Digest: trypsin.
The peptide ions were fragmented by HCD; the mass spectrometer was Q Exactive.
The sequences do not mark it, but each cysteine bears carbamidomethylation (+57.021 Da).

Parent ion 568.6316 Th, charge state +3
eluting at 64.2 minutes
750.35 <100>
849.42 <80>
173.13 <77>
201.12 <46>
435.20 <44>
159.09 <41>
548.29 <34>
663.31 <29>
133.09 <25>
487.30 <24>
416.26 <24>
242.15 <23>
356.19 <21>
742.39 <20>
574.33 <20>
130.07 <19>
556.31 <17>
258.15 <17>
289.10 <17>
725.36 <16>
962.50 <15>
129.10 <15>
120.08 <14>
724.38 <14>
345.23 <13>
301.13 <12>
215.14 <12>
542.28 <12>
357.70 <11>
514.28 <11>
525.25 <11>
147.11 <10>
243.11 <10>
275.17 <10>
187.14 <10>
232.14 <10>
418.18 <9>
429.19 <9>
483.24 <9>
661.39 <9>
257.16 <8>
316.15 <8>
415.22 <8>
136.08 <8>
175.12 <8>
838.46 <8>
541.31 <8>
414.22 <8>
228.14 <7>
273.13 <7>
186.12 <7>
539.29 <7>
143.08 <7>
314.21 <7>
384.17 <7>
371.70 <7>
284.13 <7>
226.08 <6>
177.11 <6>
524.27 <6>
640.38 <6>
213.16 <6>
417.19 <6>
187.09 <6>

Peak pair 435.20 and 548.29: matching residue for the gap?
Here the gap is 113.09, a match for leucine or isoleucine (L/I) with its residue mass of 113.08.

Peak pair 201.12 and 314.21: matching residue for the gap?
Peak-to-peak difference 113.09; matches leucine or isoleucine (L/I), residue mass 113.08.

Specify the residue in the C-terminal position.
Lysine (K)

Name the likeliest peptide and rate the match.
TVIQNWLVSDICQK
Estimated probability: 99%

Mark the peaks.
147.11 is y1, 275.17 is y2, 435.20 is y3, 548.29 is y4, 663.31 is y5, 750.35 is y6, 849.42 is y7, 962.50 is y8, 201.12 is b2, 314.21 is b3, 556.31 is b5, 742.39 is b6, 129.10 is y1-H2O, 257.16 is y2-H2O, 258.15 is y2-NH3, 417.19 is y3-H2O, 418.18 is y3-NH3, 539.29 is b5-NH3, 724.38 is b6-H2O, 725.36 is b6-NH3, 173.13 is a2, 213.16 is internal VI, 242.15 is internal IQ, 243.11 is internal QN, 273.13 is internal NW-CO, 289.10 is internal CQ, 301.13 is internal NW, 316.15 is internal SDI, 356.19 is internal IQN, 414.22 is internal NWL, 415.22 is internal LVSD, 429.19 is internal QNW, 542.28 is internal IQNW, 159.09 is W immonium

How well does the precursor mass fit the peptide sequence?
The m/z should be 568.6310 in theory, so the error is +1.0 ppm.

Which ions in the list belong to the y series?
y1, y2, y3, y4, y5, y6, y7 and y8.

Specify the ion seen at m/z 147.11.
Assignment for m/z 147.11: y1, i.e. the last residue (K), charge 1+.

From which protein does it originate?
Beta-hexosaminidase 1 (HEXO1, A7WM73, Arabidopsis thaliana), residues 395 to 408.